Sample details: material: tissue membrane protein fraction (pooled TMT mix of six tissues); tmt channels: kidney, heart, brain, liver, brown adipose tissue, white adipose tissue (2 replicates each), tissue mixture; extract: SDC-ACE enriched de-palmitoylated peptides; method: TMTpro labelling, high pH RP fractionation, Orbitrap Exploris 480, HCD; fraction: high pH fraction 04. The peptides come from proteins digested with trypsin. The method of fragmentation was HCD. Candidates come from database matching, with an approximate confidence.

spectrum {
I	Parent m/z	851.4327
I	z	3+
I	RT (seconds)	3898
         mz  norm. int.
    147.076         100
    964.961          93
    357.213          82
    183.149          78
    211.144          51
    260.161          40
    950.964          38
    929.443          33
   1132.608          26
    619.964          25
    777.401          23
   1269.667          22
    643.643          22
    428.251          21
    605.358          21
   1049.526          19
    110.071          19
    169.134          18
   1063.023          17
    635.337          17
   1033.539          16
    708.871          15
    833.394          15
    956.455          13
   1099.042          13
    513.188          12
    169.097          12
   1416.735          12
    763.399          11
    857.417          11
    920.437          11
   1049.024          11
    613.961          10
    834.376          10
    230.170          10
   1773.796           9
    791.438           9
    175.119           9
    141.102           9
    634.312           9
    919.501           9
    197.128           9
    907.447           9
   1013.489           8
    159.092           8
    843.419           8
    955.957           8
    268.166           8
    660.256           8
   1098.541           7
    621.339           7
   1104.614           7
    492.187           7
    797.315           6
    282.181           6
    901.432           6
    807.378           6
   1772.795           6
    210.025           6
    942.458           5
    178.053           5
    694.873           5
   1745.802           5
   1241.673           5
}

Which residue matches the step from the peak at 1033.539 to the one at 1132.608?
The interval measures 99.069 and matches valine (V), residue mass 99.068.

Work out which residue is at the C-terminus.
Glutamine, Q.

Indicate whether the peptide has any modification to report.
Yes. Present: a TMTpro tag on K3 and carbamidomethylation on C11.

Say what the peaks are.
| m/z | ion |
|---|---|
| 110.071 | imm(H) |
| 141.102 | int(AP-CO) |
| 147.076 | y1+ |
| 159.092 | imm(W) |
| 169.097 | int(AP) |
| 169.134 | int(PV-CO) |
| 183.149 | int(PL-CO) |
| 197.128 | int(PV) |
| 211.144 | int(PL) |
| 260.161 | y2+ |
| 268.166 | int(APV) |
| 282.181 | int(APL) |
| 357.213 | y3+ |
| 428.251 | y4+ |
| 605.358 | b3+ |
| 635.337 | b8++ |
| 708.871 | b9++ |
| 777.401 | b10++ |
| 791.438 | b4+ |
| 857.417 | b11++ |
| 919.501 | b5+ |
| 920.437 | b13-H2O++ |
| 929.443 | b13++ |
| 955.957 | b14-H2O++ |
| 956.455 | b14-NH3++ |
| 964.961 | b14++ |
| 1013.489 | b15++ |
| 1033.539 | b6+ |
| 1063.023 | b16++ |
| 1098.541 | b17++ |
| 1099.042 | b17++ 13C |
| 1104.614 | a7+ |
| 1132.608 | b7+ |
| 1241.673 | a8+ |
| 1269.667 | b8+ |
| 1416.735 | b9+ |

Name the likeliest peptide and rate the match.
DGK(tmtpro)WQNVHFHC(cam)SGAPVAPLQ
Probability: 99%

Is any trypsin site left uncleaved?
Missed cleavage count: 1; located after K3.

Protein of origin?
Calcium/calmodulin-dependent protein kinase type II subunit beta (Camk2b, P28652, Mus musculus), residues 523 to 542.

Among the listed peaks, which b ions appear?
b3, b4, b5, b6, b7, b8, b9, b10, b11, b13, b14, b15, b16 and b17.